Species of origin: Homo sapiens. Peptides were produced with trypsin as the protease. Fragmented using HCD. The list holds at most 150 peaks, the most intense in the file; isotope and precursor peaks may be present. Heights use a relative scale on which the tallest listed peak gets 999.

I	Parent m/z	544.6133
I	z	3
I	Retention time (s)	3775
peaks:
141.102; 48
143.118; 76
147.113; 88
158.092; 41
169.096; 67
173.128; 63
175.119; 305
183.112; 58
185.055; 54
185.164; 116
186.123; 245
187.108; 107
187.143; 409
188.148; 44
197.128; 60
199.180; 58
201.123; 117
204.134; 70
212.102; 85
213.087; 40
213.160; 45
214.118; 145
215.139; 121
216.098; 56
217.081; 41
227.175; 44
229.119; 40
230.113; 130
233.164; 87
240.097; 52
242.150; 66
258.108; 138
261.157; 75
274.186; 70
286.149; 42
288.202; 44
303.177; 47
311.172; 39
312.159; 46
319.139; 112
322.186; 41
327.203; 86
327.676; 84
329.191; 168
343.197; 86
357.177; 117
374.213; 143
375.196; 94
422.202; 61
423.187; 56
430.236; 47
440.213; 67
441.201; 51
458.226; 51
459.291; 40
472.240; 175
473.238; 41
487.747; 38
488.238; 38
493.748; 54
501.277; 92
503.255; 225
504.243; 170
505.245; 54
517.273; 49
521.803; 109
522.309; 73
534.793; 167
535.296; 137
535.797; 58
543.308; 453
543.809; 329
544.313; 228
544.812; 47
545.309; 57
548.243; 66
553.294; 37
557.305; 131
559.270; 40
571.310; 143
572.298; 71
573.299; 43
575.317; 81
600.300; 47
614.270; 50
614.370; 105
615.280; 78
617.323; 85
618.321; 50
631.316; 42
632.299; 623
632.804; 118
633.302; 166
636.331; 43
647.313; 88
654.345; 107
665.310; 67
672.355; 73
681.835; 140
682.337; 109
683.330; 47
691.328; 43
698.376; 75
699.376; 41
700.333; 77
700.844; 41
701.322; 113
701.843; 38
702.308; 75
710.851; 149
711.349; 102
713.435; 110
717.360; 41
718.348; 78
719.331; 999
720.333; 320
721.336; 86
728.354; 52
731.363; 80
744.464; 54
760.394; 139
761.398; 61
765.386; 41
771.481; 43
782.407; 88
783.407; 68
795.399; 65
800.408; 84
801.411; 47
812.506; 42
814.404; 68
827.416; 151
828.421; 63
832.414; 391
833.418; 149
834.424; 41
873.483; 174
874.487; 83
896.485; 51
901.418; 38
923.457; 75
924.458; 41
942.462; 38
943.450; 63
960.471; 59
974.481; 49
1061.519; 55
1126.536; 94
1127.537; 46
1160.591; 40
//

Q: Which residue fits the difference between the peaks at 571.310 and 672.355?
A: The interval measures 101.045 and matches threonine (T), residue mass 101.048.

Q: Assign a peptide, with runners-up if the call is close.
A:
* TLQEVTQLSQ(deam)EAQR (high, 95%)

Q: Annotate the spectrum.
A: 158.092 y1-NH3; 173.128 int. VT-CO; 175.119 y1; 183.112 int. VT-H2O; 187.143 a2; 188.148 a2 M+1; 197.128 b2-H2O; 201.123 int. VT; 212.102 int. TQ-H2O; 215.139 b2; 217.081 int. SQ(deam); 229.119 int. EV; 230.113 int. TQ; 240.097 int. QE-H2O; 242.150 int. LQ; 258.108 int. QE; 286.149 y2-NH3; 303.177 y2; 343.197 b3; 357.177 int. QEV; 374.213 y3; 458.226 int. QEVT; 472.240 b4; 473.238 b4 M+1; 503.255 y4; 553.294 b5-H2O; 571.310 b5; 632.299 y5; 633.302 y5 M+1; 654.345 b6-H2O; 672.355 b6; 701.322 y6-H2O; 702.308 y6-NH3; 719.331 y6; 720.333 y6 M+1; 721.336 y6 M+2; 782.407 b7-H2O; 783.407 b7-H2O M+1; 800.408 b7; 801.411 b7 M+1; 814.404 y7-H2O; 832.414 y7; 833.418 y7 M+1; 834.424 y7 M+2; 942.462 y8-H2O; 943.450 y8-NH3; 960.471 y8; 1061.519 y9; 1160.591 y10